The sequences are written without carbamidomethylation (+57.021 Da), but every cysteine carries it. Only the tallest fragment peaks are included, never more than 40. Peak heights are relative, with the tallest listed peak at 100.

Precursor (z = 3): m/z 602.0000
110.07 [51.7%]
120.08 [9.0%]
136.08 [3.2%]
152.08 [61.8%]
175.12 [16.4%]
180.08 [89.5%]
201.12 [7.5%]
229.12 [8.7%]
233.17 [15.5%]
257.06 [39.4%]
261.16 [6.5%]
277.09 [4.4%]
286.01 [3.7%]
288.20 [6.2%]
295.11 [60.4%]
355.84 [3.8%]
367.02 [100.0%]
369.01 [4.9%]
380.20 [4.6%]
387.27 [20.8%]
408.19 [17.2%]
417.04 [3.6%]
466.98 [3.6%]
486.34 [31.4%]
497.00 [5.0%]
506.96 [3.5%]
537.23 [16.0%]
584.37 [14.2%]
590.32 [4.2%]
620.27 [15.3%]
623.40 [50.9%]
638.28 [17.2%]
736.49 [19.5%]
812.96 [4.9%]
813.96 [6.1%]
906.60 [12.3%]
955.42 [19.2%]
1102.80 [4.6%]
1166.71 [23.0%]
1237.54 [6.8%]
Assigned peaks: {"180.08": "b1", "152.08": "a1", "295.11": "b2", "110.07": "immonium H", "623.40": "y5", "486.34": "y4", "1166.71": "y10", "387.27": "y3", "736.49": "y6", "955.42": "b8", "408.19": "b3", "638.28": "b5", "175.12": "y1", "537.23": "b4", "620.27": "b5-H2O", "906.60": "y8", "229.12": "internal-DI", "201.12": "internal-DI-CO", "288.20": "y2", "812.96": "y14 2+", "380.20": "a3", "277.09": "b2-H2O", "136.08": "immonium Y"}
First choice: [Acetyl]-HDIETPYGLLHVVIR, confident, 99%
Intensity explained: 71%
From protein: Protein NDRG4 (NDRG4, Q9ULP0)
Residues: 9-23
Taxon: Homo sapiens
Neutral mass: 1802.978 Da

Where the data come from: Origin (species): Homo sapiens. The data were collected using HCD fragmentation.